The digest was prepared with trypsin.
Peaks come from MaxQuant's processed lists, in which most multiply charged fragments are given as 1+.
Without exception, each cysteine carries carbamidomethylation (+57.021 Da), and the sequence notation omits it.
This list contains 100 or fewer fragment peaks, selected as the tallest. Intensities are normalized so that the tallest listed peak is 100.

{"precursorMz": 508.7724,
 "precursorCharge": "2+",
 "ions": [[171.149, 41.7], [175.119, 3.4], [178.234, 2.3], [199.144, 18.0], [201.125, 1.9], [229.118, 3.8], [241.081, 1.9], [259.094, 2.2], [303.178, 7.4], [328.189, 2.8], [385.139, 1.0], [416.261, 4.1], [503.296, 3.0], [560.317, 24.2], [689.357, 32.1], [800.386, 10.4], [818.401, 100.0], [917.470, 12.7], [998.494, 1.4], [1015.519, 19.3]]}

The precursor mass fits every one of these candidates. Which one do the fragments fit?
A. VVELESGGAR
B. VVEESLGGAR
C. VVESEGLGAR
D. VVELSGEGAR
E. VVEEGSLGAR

Result: E, VVEEGSLGAR. Match counts for b and y ions: 7 for A, 8 for B, 8 for C, 7 for D and 10 for E.

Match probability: 0.99
Peaks accounted for: a2 171.149; y1 175.119; b2 199.144; int SL 201.125; int VE 229.118; int EE-H2O 241.081; int EE 259.094; y3 303.178; b3 328.189; y4 416.261; y5 503.296; y6 560.317; y7 689.357; y8-H2O 800.386; y8 818.401; y9 917.470